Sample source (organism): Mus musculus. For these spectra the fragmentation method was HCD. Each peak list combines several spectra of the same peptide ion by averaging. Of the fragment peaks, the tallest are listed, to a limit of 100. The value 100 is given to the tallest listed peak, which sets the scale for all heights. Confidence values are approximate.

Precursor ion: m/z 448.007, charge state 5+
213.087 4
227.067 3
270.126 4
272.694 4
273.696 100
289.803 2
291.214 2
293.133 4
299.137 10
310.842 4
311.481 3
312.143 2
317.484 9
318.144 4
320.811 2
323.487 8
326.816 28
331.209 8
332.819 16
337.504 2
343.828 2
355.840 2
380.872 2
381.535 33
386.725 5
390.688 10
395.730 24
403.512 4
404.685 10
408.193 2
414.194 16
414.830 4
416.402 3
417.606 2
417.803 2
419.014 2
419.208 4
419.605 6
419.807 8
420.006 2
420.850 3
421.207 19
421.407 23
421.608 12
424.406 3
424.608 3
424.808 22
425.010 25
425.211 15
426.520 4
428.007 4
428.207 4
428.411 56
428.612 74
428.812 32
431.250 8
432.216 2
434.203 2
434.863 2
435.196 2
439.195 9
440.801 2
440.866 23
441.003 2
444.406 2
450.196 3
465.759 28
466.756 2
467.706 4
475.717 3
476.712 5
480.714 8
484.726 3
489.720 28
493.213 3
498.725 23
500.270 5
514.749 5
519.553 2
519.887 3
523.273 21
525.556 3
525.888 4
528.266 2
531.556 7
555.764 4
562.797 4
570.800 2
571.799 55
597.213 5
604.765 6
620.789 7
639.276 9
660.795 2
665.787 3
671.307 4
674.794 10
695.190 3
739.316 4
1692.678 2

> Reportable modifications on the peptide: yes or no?
Yes. Present: an iTRAQ 4-plex tag on the N-terminus, carbamidomethylation on C4, phosphorylation on S10 and an iTRAQ 4-plex tag on K16.

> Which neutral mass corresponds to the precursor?
Taking the proton mass 1.00728 off the m/z and then multiplying by 5 gives 2234.999 Da.

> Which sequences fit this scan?
(+144.10)-HTQC(+57.02)HSTPDS(+79.97)AEDVRK(+144.10) [0.99]

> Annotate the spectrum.
213.09 [int(PD)] | 270.13 [b5 3+] | 273.70 [y3 2+] | 291.21 [y1] | 299.14 [b6 3+] | 331.21 [y4 2+] | 332.82 [b7 3+] | 386.73 [y5-H2O 2+] | 395.73 [y5 2+] | 403.51 [b9 3+] | 404.69 [b5 2+] | 414.19 [y9 3+] | 428.41 [p-H3PO4 5+] | 428.61 [p-H3PO4 5+ iso1] | 428.81 [p-H3PO4 5+ iso2] | 431.25 [y6 2+] | 439.20 [b6-H2O 2+] | 444.41 [p-H2O 5+] | 465.76 [y7-H3PO4 2+] | 489.72 [b7-H2O 2+] | 498.73 [b7 2+] | 514.75 [y7 2+] | 523.27 [y8-H3PO4 2+] | 571.80 [y9-H3PO4 2+] | 604.77 [b9 2+] | 620.79 [y9 2+] | 639.28 [b10-H3PO4 2+] | 671.31 [b4] | 674.79 [b11-H3PO4 2+] | 695.19 [int(PDS(+79.97)AED)] | 739.32 [b12-H3PO4 2+]

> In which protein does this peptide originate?
Alpha-2-HS-glycoprotein (Ahsg, P29699), residues 129 to 144.

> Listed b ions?
b4, b5, b6, b7 and b9.